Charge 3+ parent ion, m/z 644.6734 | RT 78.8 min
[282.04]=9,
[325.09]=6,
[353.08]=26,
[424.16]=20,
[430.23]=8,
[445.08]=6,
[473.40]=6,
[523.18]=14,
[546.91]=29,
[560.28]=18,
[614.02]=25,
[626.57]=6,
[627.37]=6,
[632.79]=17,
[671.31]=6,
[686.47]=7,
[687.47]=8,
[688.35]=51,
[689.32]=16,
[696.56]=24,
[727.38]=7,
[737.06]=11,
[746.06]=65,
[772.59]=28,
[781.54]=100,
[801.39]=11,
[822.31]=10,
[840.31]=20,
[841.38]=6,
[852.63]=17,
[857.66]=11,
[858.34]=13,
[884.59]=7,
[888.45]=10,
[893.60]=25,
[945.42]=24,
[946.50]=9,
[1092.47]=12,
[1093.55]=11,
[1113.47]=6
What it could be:
1) EVAAAVDAIFGSIQDNLAK | 99%
Mods: none; Molecular formula: C85H138N22O29; Mass error: -0.8 ppm; Matched intensity: 88%; Backbone bonds with an ion: 13 of 18; Neutral mass: 1930.998 Da; Order not shown by the fragments: E1-V2, D7-A8, D15-L17
Peak assignments: 560.28 y5, 688.35 y6, 801.39 y7, 888.45 y8, 945.42 y9, 473.40 y9++, 1092.47 y10, 546.91 y10++, 696.56 y13++, 746.06 y14++, 781.54 y15++, 852.63 y17++, 727.38 b8, 840.31 b9, 858.34 b17++, 893.60 b18++, 671.31 y6-NH3, 737.06 y14-H2O++, 772.59 y15-H2O++, 282.04 b3-H2O, 353.08 b4-H2O, 424.16 b5-H2O, 1113.47 b12-H2O, 614.02 b13-H2O++, 884.59 b18-H2O++, 523.18 b11++ or b6-H2O, 689.32 y6 isotope, 841.38 b9 isotope, 946.50 y9 isotope, 1093.55 y10 isotope

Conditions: The proteins were cleaved with trypsin. Spectra were acquired by CID fragmentation; the instrument was LTQ Orbitrap Velos. Fragment tolerance: 0.5 m/z.